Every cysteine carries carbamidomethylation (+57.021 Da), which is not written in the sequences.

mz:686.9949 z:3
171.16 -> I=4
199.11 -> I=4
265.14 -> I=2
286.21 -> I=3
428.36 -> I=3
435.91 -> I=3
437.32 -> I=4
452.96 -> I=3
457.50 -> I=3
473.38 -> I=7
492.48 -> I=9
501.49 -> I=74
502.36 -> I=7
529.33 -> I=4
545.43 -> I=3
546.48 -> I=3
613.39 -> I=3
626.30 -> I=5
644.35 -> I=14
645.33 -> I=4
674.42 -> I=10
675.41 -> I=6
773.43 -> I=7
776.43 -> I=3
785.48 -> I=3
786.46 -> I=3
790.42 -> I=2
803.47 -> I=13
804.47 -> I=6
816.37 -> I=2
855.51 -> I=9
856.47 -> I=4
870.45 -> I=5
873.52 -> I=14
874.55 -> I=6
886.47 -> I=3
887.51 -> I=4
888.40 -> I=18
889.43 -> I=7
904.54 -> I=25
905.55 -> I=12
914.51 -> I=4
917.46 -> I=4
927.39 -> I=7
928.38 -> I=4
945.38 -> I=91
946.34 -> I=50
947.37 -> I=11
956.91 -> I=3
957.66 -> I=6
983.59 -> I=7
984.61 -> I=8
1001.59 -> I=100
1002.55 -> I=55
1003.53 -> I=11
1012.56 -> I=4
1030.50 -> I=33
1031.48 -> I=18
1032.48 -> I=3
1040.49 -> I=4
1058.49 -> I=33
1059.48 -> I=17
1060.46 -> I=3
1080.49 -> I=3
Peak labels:
| m/z | ion |
|---|---|
| 545.43 | y(4) |
| 674.42 | y(5) +E |
| 803.47 | y(6) +E |
| 904.54 | y(7) +T |
| 1001.59 | y(8) +P |
| 501.49 | y(8)²⁺ |
| 286.21 | b(2) +ER |
| 529.33 | b(4) +GW |
| 265.14 | b(4)²⁺ |
| 644.35 | b(5) +D |
| 773.43 | b(6) +E |
| 888.40 | b(7) +D |
| 945.38 | b(8) +G |
| 473.38 | b(8)²⁺ |
| 1058.49 | b(9) +I |
| 785.48 | y(6)-H2O |
| 786.46 | y(6)-NH3 |
| 886.47 | y(7)-H2O |
| 983.59 | y(8)-H2O |
| 492.48 | y(8)-H2O²⁺ |
| 626.30 | b(5)-H2O |
| 870.45 | b(7)-H2O |
| 927.39 | b(8)-H2O |
| 1040.49 | b(9)-H2O |
| 645.33 | b(5) M+1 |
| 675.41 | y(5) M+1 |
| 804.47 | y(6) M+1 |
| 889.43 | b(7) M+1 |
| 905.55 | y(7) M+1 |
| 946.34 | b(8) M+1 |
| 1002.55 | y(8) M+1 |
| 1059.48 | b(9) M+1 |
Call: ERGWDEDGIPTEERLEK
Assignment confidence: 0.99
Mods: none; Molecular formula: C87H135N25O33; Intensity explained: 76%; Cleavages seen: 11 of 16; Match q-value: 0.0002

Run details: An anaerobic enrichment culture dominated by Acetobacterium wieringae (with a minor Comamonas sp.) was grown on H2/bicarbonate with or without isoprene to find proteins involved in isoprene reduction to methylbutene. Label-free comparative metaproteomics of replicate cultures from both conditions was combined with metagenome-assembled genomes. Recorded for this sample: organism: enrichment culture (Acetobacterium wieringae and Comamonas sp.); material: cells; medium: H2/bicarbonate minimal medium; treatment: isoprene; time: 10 days. The proteins had been digested by trypsin. The spectra come from Orbitrap Fusion Lumos, and fragmentation was by HCD. Fragments were measured at unit resolution, so match them within 0.5 m/z.